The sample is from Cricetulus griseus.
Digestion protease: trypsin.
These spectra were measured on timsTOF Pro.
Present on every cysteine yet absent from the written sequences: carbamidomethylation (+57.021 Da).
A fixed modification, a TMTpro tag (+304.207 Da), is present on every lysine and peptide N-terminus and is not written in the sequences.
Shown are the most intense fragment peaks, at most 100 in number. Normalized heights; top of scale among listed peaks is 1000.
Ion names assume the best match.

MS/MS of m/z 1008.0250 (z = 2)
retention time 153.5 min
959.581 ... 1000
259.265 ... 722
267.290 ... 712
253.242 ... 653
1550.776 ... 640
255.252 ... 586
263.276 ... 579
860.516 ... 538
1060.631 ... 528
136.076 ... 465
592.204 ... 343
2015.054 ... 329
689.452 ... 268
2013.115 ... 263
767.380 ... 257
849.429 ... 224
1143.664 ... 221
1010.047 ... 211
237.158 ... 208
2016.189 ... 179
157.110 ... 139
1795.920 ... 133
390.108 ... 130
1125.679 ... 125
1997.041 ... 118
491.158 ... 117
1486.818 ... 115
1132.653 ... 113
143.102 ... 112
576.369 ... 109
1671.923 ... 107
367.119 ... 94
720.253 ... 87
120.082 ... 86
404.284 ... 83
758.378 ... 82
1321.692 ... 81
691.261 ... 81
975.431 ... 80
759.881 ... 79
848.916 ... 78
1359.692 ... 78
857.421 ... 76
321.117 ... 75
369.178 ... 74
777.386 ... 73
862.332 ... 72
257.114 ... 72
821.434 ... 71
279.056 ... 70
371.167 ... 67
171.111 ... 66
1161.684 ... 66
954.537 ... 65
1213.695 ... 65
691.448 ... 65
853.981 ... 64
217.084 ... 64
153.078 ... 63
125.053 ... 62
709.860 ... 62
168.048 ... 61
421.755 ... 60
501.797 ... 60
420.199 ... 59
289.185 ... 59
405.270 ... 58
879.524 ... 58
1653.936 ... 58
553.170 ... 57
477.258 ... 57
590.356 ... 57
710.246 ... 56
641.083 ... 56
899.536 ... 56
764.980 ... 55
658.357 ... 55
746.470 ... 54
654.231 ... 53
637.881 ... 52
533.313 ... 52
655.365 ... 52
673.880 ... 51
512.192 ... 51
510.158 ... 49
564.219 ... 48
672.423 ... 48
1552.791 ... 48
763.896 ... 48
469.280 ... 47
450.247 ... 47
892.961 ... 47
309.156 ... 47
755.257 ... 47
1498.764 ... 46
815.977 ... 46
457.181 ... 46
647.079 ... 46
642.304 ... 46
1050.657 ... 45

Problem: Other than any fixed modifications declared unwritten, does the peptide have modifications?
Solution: No reportable modification.

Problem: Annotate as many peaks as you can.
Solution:
mz,ion
136.076,Imm-Y
390.108,internal CND
491.158,internal TCND
553.170,internal CNDY
576.369,b3
689.452,b4
746.470,b5
860.516,b6
959.581,b7
1060.631,b8
1143.664,b9-H2O
1161.684,b9
1321.692,b10
1550.776,b12
2015.054,p

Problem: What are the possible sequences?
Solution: LSALGNVTTCNDYVAL, 0.99

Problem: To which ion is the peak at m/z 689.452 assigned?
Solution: The peak at m/z 689.452 is the ion b4, which here means the first 4 residues (LSAL), charge 1+.

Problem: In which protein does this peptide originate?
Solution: Eukaryotic translation initiation factor 6 (Eif6, G3HAQ2), residues 101 to 116.

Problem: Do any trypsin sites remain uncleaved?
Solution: Missed cleavages: none.

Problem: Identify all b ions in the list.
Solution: b3, b4, b5, b6, b7, b8, b9, b10 and b12.